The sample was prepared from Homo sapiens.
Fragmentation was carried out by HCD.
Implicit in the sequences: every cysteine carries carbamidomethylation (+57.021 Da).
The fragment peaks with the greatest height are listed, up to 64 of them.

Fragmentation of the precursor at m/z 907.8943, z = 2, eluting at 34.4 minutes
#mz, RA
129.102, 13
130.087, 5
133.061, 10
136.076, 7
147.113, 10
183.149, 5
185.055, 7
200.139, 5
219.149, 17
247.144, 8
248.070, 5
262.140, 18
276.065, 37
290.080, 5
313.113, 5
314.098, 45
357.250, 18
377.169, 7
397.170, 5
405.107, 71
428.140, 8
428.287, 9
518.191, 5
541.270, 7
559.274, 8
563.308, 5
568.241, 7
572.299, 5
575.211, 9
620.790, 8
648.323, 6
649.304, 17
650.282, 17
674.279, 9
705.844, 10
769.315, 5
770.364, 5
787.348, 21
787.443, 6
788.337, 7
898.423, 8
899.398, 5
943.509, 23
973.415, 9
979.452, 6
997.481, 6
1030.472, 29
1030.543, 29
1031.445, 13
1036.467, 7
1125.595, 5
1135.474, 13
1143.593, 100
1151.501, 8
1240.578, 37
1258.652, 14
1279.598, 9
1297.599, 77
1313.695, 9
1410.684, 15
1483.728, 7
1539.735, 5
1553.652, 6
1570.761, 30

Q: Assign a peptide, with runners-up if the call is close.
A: DCEIGPIGWHCLDDK, probability 0.99

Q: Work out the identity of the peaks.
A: 129.10 (y1-H2O) | 130.09 (y1-NH3) | 147.11 (y1) | 248.07 (a2) | 262.14 (y2) | 276.07 (b2) | 290.08 (int(CE)) | 377.17 (y3) | 405.11 (b3) | 518.19 (b4) | 575.21 (b5) | 620.79 (y10²⁺) | 649.30 (y11²⁺) | 650.28 (y5) | 705.84 (y12²⁺) | 770.36 (y13²⁺) | 787.35 (y6) | 973.42 (y7) | 1240.58 (y10) | 1279.60 (y11-H2O) | 1297.60 (y11) | 1410.68 (y12) | 1539.74 (y13) | 1553.65 (b13)

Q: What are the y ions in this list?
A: y1, y2, y3, y5, y6, y7, y10, y11, y12 and y13.

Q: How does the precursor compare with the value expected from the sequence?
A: m/z calculated: 907.8955. Resulting error: -1.3 ppm.

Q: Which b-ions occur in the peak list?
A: b2, b3, b4, b5 and b13.